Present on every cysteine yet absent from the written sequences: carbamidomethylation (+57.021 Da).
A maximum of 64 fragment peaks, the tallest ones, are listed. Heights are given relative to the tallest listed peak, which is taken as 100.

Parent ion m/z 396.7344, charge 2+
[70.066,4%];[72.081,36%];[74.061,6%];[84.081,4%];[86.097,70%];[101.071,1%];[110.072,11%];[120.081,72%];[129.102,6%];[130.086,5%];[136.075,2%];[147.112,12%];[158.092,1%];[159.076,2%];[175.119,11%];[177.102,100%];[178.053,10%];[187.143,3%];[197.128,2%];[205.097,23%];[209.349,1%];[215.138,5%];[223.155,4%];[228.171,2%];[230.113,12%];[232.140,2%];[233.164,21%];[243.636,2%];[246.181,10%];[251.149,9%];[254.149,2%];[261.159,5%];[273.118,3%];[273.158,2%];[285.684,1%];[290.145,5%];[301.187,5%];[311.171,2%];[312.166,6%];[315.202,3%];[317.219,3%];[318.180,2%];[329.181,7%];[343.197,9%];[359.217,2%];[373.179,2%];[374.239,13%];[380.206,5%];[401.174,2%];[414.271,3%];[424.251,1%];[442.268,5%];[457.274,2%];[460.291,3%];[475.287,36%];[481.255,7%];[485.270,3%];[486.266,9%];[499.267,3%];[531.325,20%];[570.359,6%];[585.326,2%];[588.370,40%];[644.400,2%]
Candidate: GFLTGAVK (almost certain)
Modifications: none
Calculated monoisotopic mass: 791.4541 Da
Backbone bonds with an ion: 6 of 7
Source protein: Aldo/keto reductase (RAM_04545, A0A9R0U6A4)
Residues: 205-212
Taxon: Amycolatopsis mediterranei
Measured neutral mass: 791.454 Da
Stretches of unproven order: G1-F2
Peak labels: V immonium (72.081), T immonium (74.061), K-NH3 immonium (84.081), L/I immonium (86.097), F immonium (120.081), y(1)-H2O (129.102), y(1)-NH3 (130.086), y(1) (147.112), int. TG (159.076), a(2) (177.102), int. LT-CO (187.143), int. LT-H2O (197.128), b(2) (205.097), int. LT (215.138), y(2)-H2O (228.171), int. TGA (230.113), int. FL-CO (233.164), y(2) (246.181), int. FL (261.159), y(6)-H2O++ (285.684), y(3) (317.219), b(3) (318.180), int. TGAV (329.181), int. LTGA (343.197), y(7)-H2O++ (359.217), y(4) (374.239), y(5)-H2O (457.274), y(5) (475.287), y(6)-H2O (570.359), y(6) (588.370)

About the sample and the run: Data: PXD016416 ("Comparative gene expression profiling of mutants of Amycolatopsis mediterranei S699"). Source species: Amycolatopsis mediterranei S699. Recorded for this sample: material: cells. Peptides were produced with trypsin as the protease. Instrument | Q Exactive.